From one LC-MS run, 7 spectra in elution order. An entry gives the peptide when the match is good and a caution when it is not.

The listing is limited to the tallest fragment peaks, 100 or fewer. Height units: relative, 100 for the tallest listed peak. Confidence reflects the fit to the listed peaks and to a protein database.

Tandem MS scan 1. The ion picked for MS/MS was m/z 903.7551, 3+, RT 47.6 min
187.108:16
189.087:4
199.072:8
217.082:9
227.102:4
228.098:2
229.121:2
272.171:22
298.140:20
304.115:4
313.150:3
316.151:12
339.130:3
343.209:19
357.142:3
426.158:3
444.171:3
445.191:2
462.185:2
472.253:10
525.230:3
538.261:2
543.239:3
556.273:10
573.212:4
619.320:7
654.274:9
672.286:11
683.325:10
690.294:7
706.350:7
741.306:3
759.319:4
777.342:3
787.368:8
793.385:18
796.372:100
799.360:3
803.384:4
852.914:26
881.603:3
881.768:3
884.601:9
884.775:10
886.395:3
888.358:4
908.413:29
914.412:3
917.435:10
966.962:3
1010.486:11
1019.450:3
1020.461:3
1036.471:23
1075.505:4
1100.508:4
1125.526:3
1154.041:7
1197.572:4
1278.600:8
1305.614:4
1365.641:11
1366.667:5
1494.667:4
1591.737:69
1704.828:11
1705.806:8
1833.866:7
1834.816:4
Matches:
1. VSESGTESVELPESK(gg)QN(deam)SSFEAPR | probable, 90%
Chemical formula: C112H177N31O47
Calculated mass: 2708.2413 Da
Observed mass: 2708.243 Da
Matched peaks: 187.108 b2; 189.087 int(SE-CO); 199.072 int(SE-H2O); 217.082 int(SE); 227.102 int(PE); 272.171 y2; 298.140 b3-H2O; 304.115 int(SES); 316.151 b3; 343.209 y3; 445.191 int(ESVE); 472.253 y4; 543.239 b6-H2O; 556.273 int(PESK(gg)); 619.320 y5; 672.286 b7-H2O; 683.325 y11++; 690.294 b7; 706.350 y6; 759.319 b8-H2O; 787.368 y13-H2O++; 793.385 y7; 796.372 y13++; 799.360 int(PESK(gg)QN(deam)); 852.914 y14++; 908.413 y8; 917.435 y15++; 966.962 y16++; 1010.486 y17++; 1019.450 y9-NH3; 1020.461 y9-NH3 M+1; 1036.471 y9; 1100.508 b11-H2O; 1125.526 y19++; 1154.041 y20++; 1278.600 y10; 1365.641 y11; 1591.737 y13; 1704.828 y14; 1833.866 y15

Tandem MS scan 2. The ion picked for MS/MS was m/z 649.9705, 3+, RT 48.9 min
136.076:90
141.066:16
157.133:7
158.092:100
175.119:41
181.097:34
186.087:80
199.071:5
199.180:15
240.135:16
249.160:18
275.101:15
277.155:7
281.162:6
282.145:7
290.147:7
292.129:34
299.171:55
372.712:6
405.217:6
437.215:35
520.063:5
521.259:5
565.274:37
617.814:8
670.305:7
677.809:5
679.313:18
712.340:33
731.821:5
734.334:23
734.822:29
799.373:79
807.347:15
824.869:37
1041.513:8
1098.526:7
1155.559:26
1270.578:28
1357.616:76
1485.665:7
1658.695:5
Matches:
1. NAIYQSDGGK(gg)SFQFDR isolated at M+1 | secure, 99%
Chemical formula: C84H123N25O29
Calculated mass: 1945.8919 Da
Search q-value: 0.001
Observed mass: 1946.890 Da (M+1 peak)
Matched peaks: 136.076 imm(Y); 158.092 a2; 175.119 y1; 186.087 b2; 249.160 int(IY-CO); 277.155 int(IY); 281.162 b3-H2O; 282.145 b3-NH3; 290.147 y2; 292.129 int(YQ); 299.171 b3; 437.215 y3; 521.259 y7++; 565.274 y4; 670.305 y11-H2O++; 679.313 y11++; 712.340 y5; 734.334 y12-H2O++; 734.822 y12-NH3++; 799.373 y6; 824.869 y13++; 1041.513 y7; 1098.526 y8; 1155.559 y9; 1270.578 y10; 1357.616 y11; 1485.665 y12

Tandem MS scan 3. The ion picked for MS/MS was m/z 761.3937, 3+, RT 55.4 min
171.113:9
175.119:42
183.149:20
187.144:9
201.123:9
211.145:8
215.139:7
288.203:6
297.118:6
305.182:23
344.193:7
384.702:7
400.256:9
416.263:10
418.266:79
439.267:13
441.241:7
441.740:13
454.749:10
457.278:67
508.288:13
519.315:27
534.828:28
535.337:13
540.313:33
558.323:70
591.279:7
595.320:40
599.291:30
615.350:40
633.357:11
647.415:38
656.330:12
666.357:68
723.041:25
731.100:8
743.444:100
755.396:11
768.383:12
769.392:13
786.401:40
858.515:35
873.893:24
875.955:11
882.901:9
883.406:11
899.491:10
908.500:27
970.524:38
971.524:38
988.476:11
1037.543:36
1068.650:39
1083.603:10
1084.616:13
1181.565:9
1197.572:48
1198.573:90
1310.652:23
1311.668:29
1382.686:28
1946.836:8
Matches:
1. KVESSPASLAIC(cam)EK(gg)ASGYLR isolated at M+2 | secure, 99%
Chemical formula: C97H162N28O33S
Calculated mass: 2279.1580 Da
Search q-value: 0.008
Observed mass: 2281.159 Da (M+2 peak)
Matched peaks: 175.119 y1; 211.145 b2-NH3; 288.203 y2; 384.702 b8-H2O++; 441.241 b9-H2O++; 441.740 b9-NH3++; 454.749 y7++; 508.288 y4; 595.320 y5; 599.291 y9++; 666.357 y6; 768.383 b8-H2O; 769.392 b8-H2O M+1; 786.401 b8; 899.491 b9; 908.500 y7; 970.524 b10; 971.524 b10 M+1; 988.476 b18-NH3++; 1037.543 y8; 1083.603 b11; 1084.616 b11 M+1; 1197.572 y9; 1198.573 y9 M+1; 1310.652 y10

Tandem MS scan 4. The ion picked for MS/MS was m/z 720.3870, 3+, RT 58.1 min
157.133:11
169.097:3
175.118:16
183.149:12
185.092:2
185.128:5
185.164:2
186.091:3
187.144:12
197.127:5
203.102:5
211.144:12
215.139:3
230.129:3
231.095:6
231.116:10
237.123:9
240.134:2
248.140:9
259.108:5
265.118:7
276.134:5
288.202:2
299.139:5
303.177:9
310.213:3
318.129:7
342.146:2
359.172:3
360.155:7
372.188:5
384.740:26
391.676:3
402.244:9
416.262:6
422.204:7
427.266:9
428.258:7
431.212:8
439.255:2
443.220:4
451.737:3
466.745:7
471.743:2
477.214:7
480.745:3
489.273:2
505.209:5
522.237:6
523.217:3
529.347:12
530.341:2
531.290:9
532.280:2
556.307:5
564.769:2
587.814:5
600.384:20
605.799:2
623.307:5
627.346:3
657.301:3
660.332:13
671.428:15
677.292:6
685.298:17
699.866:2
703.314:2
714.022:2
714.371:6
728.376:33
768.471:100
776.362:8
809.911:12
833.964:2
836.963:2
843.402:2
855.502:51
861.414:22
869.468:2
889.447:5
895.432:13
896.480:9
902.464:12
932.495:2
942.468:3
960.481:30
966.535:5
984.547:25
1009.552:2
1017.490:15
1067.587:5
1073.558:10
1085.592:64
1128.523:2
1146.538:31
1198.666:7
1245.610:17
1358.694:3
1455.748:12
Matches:
1. ALK(gg)EASM(ox)VITESPAALQLR isolated at M+1 | secure, 99%
Chemical formula: C92H160N26O31S
Calculated mass: 2157.1464 Da
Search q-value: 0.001
Observed mass: 2158.139 Da (M+1 peak)
Matched peaks: 157.133 a2; 169.097 int(PA); 175.118 y1; 185.092 int(SP); 185.128 b2; 187.144 int(IT-CO); 197.127 int(IT-H2O); 215.139 int(IT); 240.134 int(PAA); 288.202 y2; 318.129 int(TES); 372.188 int(K(gg)E); 384.740 y7++; 416.262 y3; 422.204 b7-H2O++; 427.266 b3; 428.258 y8++; 431.212 b7++; 471.743 b8-H2O++; 480.745 b8++; 529.347 y4; 556.307 b4; 587.814 b10++; 600.384 y5; 627.346 b5; 671.428 y6; 714.371 b6; 768.471 y7; 843.402 b7-H2O; 855.502 y8; 861.414 b7; 896.480 b8-CH4SO; 942.468 b8-H2O; 960.481 b8; 966.535 y9-H2O; 984.547 y9; 1067.587 y10-H2O; 1073.558 b9; 1085.592 y10; 1198.666 y11

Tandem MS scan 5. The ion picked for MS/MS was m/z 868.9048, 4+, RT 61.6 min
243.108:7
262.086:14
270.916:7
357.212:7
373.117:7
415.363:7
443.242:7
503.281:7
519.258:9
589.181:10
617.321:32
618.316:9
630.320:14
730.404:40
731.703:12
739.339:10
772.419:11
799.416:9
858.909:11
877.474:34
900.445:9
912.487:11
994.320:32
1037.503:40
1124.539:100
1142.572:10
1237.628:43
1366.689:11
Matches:
1. C(cam)TESEEEEVTK(gg)GKEN(deam)QLQLSC(cam)FINQEVK isolated at M+1 | uncertain, 40%
2. C(cam)TESEEEEVTKGK(gg)ENQLQLSC(cam)FINQEVK isolated at M+2 | outside chance, 20%
3. C(cam)TESEEEEVTK(gg)GKENQLQLSC(cam)FINQEVK isolated at M+2 | outside chance, 15%
4. C(cam)TESEEEEVTK(gg)GKENQ(deam)LQLSC(cam)FINQEVK isolated at M+1 | outside chance, 10%
Observed mass: 3471.590 Da (M+1 peak)
Matched peaks (first sequence): 243.108 int(NQ); 262.086 b2; 357.212 y3-H2O; 373.117 b3-H2O; 503.281 y4; 519.258 y8++; 589.181 b5-H2O; 617.321 y5; 730.404 y6; 877.474 y7; 994.320 b8; 1037.503 y8; 1124.539 y9; 1237.628 y10

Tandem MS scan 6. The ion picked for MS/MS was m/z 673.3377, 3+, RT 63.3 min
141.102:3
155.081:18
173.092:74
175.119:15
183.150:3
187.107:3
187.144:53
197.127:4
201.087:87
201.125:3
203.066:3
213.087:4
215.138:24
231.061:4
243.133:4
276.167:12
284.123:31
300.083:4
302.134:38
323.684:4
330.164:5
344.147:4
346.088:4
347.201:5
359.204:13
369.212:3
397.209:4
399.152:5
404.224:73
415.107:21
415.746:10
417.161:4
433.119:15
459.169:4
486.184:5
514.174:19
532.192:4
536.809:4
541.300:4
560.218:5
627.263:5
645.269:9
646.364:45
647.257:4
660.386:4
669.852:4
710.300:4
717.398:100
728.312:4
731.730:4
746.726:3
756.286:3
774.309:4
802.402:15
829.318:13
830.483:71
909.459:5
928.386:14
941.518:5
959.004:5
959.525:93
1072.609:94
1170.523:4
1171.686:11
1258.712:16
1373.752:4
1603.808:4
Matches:
1. AETLDDDSVLEIAK(gg)GATR | secure, 99%
Chemical formula: C83H140N24O34
Calculated mass: 2016.9964 Da
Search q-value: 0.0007
Observed mass: 2016.991 Da
Matched peaks: 173.092 a2; 175.119 y1; 187.107 int(SV); 187.144 int(TL-CO); 197.127 int(TL-H2O); 201.087 b2; 203.066 int(DS); 215.138 int(TL); 231.061 int(DD); 243.133 int(LE); 276.167 y2; 284.123 b3-H2O; 302.134 b3; 323.684 y5++; 330.164 int(TLD); 344.147 int(LDD); 346.088 int(DDD); 347.201 y3; 359.204 y6++; 397.209 b4-H2O; 404.224 y4; 415.746 y7++; 417.161 int(DDSV); 433.119 int(DDDS); 459.169 int(LDDD); 536.809 y9++; 627.263 b6-H2O; 645.269 b6; 646.364 y5; 717.398 y6; 802.402 y14++; 829.318 b8-H2O; 830.483 y7; 909.459 y16++; 928.386 b9-H2O; 941.518 y8-H2O; 959.525 y8; 1072.609 y9; 1170.523 b11-H2O; 1171.686 y10; 1258.712 y11; 1373.752 y12

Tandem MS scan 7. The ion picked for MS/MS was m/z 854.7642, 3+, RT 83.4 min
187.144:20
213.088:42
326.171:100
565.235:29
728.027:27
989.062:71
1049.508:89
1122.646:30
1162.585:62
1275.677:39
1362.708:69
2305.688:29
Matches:
1. ETLAVEEEVAQSLLELK(gg)EC(cam)TR isolated at M+1 | probable, 90%
Chemical formula: C107H181N29O41S
Calculated mass: 2560.2690 Da
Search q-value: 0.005
Observed mass: 2561.271 Da (M+1 peak)
Matched peaks: 213.088 b2-H2O; 326.171 b3-H2O; 565.235 y4; 1049.508 y7; 1162.585 y8; 1275.677 y9; 1362.708 y10

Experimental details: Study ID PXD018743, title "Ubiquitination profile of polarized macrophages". The sample is from Mus musculus. Experimental condition: material: macrophages; treatment: lipopolysaccharide; extract: K-ε-GG ubiquitin remnant peptide enrichment. Digestion was done with trypsin. Fragmentation was carried out by HCD, with Q Exactive as the instrument.